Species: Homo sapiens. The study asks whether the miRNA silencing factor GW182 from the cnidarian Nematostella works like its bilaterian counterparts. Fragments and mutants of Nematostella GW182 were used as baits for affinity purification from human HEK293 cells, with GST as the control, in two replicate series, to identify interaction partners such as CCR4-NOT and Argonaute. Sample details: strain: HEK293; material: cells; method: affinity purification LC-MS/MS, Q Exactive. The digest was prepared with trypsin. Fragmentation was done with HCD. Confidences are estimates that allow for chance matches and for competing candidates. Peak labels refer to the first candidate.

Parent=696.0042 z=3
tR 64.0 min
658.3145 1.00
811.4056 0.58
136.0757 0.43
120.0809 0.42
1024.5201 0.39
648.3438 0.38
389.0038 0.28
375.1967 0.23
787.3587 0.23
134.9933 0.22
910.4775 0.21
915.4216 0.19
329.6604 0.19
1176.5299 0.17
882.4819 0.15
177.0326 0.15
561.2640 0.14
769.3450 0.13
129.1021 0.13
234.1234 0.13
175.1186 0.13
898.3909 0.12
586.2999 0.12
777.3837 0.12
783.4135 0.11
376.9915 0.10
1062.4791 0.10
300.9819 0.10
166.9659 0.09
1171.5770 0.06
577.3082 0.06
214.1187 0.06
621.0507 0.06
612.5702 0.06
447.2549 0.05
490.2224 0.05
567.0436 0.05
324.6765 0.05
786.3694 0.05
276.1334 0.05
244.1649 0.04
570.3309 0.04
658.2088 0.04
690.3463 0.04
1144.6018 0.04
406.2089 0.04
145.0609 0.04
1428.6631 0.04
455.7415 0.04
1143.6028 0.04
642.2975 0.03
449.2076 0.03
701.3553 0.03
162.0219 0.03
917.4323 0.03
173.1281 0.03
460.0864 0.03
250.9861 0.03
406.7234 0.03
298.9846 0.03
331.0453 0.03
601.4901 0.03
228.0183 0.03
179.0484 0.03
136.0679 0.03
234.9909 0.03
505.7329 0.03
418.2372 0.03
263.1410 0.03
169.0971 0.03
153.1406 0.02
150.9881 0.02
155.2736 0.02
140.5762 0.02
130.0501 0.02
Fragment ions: y1+ +R at 175.12, y3+ +AE at 375.20, y4+ +D at 490.22, y5+ +A at 561.26, y6+ +P at 658.31, y6++ at 329.66, y7+ +Q(deam) at 787.36, y8+ +Q at 915.42, y9+ +F at 1062.48, y10+ +N at 1176.53, b5+ at 577.31, b6+ +A at 648.34, b6++ at 324.68, b7+ +Y at 811.41, b7++ at 406.21, b8+ +V at 910.48, b8++ at 455.74, b9+ +N at 1024.52, b10+ +F at 1171.58, b10++ at 586.30, b12+ +QQ(deam) at 1428.66, y7-H2O+ at 769.35, y8-NH3+ at 898.39, y8-H2O++ at 449.21, a7+ at 783.41, a8+ at 882.48, PA internal at 169.10, VN internal at 214.12, YV internal at 263.14, FQ internal at 276.13, Imm-F at 120.08, Imm-Y at 136.08
Shortlist:
* RSLGYAYVNFQQ(deam)PADAER - moderate
* RSLGYAYVNFQ(deam)QPADAER - very weak
Too few site-determining ions to place the modification firmly.